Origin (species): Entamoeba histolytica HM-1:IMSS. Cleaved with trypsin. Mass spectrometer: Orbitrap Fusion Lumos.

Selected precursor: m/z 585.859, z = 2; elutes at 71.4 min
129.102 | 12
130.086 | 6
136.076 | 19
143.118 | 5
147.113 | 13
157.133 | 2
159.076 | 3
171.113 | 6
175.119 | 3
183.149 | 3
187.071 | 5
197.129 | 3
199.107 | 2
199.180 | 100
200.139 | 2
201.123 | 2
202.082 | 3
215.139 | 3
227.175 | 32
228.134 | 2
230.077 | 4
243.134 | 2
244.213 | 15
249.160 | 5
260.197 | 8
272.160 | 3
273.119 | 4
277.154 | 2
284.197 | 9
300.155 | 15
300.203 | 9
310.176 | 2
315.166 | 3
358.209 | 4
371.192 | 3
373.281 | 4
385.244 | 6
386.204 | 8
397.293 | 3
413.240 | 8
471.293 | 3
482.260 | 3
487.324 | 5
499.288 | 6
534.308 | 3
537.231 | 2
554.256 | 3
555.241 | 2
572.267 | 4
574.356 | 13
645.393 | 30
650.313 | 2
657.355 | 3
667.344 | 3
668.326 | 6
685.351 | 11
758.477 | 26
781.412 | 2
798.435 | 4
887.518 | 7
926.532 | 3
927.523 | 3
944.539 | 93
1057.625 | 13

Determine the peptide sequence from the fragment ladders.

From precursor m/z 585.859 and charge 2+, the neutral mass comes to 1169.703 Da.

Reading from the C-terminal end, the y series starts at water plus a proton (19.018):
y1 147.113: +128.095 = K
y2 260.197: +113.084 = L/I
y3 373.281: +113.084 = L/I
y4 487.324: +114.043 = N
y5 574.356: +87.032 = S
y6 645.393: +71.037 = A
y7 758.477: +113.084 = L/I
y8 887.518: +129.041 = E
y9 944.539: +57.021 = G
y10 1057.625: +113.086 = L/I
Delta mass, final y ion to intact peptide (MH+): 113.09 = L/I

b-ion ladder, read starting at the N-terminus, from a single proton (1.007):
b2 227.175: +226.168 = a gap consistent with L/I + L/I
b3 284.197: +57.022 = G
b4 413.240: +129.043 = E
b? 798.435: +385.195 = residues left unassigned
Subtracting water and the last b ion from MH+: 354.27 = residues left unassigned

The matching sequence is LLGEIASNILK, which has a calculated mass of 1169.702 Da. Telling L from I takes more than these masses.

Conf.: 99%
Peak identities:
129.102,y1-H2O
130.086,y1-NH3
143.118,internal-LG-CO
147.113,y1
159.076,internal-AS
171.113,internal-LG
187.071,internal-GE
199.180,a2
200.139,internal-NI-CO
202.082,internal-SN
215.139,internal-EI-CO
227.175,b2
228.134,internal-NI
243.134,internal-EI
260.197,y2
272.160,internal-IAS
273.119,internal-ASN
284.197,b3
300.155,internal-LGE
315.166,internal-SNI
371.192,internal-GEIA
373.281,y3
385.244,a4
386.204,internal-IASN
413.240,b4
487.324,y4
574.356,y5
645.393,y6
758.477,y7
781.412,b8-NH3
798.435,b8
887.518,y8
926.532,y9-H2O
927.523,y9-NH3
944.539,y9
1057.625,y10